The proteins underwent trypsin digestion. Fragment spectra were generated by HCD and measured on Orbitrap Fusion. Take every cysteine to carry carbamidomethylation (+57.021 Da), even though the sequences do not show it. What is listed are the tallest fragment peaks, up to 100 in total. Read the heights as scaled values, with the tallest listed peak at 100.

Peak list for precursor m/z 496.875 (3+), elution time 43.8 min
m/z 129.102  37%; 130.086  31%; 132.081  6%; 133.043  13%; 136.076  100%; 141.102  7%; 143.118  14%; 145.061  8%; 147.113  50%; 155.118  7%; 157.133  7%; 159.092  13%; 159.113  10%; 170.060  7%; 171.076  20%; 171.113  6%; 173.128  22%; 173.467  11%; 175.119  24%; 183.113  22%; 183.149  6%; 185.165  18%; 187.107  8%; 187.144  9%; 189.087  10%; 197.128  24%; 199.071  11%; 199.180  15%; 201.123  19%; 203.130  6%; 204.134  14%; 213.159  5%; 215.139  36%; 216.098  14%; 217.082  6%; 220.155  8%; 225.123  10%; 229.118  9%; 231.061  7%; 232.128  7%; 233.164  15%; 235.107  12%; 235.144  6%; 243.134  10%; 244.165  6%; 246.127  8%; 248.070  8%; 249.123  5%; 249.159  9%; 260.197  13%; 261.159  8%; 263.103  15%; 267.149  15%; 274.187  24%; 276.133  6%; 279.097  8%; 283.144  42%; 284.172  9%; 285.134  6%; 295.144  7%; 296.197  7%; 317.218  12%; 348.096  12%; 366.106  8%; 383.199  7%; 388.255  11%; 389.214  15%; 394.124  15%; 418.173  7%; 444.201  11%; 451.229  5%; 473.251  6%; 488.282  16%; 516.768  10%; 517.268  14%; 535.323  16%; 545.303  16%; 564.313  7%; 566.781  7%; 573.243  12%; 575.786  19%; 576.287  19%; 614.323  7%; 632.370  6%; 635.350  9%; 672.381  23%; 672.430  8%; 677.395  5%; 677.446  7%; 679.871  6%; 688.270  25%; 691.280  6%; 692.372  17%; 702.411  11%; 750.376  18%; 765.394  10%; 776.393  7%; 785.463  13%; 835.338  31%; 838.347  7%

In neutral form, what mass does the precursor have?
Neutral mass = 3 × (m/z − 1.00728) = 1487.603 Da.

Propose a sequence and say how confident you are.
FYDDLFDECHK (0.99)

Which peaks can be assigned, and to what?
129.102: y1-H2O; 130.086: y1-NH3; 133.043: C(cam) immonium; 136.076: Y immonium; 147.113: y1; 283.144: a2; 284.172: y2; 394.124: YDD internal; 418.173: y6^2+; 444.201: y3; 573.243: y4; 688.270: y5; 835.338: y6

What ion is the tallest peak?
The m/z 136.076 peak is Y immonium, meaning the immonium ion of tyrosine.